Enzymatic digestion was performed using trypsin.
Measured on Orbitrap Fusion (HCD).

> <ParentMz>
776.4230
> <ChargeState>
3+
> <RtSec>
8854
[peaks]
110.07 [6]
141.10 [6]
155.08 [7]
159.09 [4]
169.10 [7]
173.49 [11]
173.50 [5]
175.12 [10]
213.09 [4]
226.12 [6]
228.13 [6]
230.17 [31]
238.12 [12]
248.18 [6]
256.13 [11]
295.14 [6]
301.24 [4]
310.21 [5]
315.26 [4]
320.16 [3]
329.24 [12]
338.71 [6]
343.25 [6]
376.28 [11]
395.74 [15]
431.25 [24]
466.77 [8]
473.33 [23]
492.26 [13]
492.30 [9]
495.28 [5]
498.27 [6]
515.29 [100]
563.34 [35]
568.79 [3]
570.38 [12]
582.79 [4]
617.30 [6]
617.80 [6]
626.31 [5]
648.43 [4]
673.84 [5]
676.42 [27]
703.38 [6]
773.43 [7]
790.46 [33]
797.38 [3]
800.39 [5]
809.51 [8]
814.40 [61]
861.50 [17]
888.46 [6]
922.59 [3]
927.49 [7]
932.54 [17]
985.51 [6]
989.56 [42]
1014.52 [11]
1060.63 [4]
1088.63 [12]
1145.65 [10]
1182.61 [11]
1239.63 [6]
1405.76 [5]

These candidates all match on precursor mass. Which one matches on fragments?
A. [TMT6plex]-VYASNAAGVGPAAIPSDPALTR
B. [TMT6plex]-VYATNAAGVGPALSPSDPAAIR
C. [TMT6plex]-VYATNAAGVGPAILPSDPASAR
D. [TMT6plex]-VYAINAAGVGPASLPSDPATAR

D. The b and y ions that match come to 4 for A, 4 for B, 5 for C and 17 for D.

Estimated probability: 99%
Annotated peaks: 141.10 is int PA-CO, 155.08 is int GP, 169.10 is int PA, 175.12 is y_1, 213.09 is int DP, 226.12 is int GPA, 228.13 is int IN, 230.17 is tag ion, 238.12 is int PAS-H2O, 256.13 is int PAS, 301.24 is a_1, 329.24 is b_1, 492.30 is b_2, 498.27 is y_5-NH3, 515.29 is y_5, 563.34 is b_3, 648.43 is a_4, 676.42 is b_4, 773.43 is b_5-NH3, 790.46 is b_5, 797.38 is y_8-NH3, 814.40 is y_8, 861.50 is b_6, 927.49 is y_9, 932.54 is b_7, 989.56 is b_8, 1014.52 is y_10, 1060.63 is a_9, 1088.63 is b_9, 1145.65 is b_10, 1182.61 is y_12, 1239.63 is y_13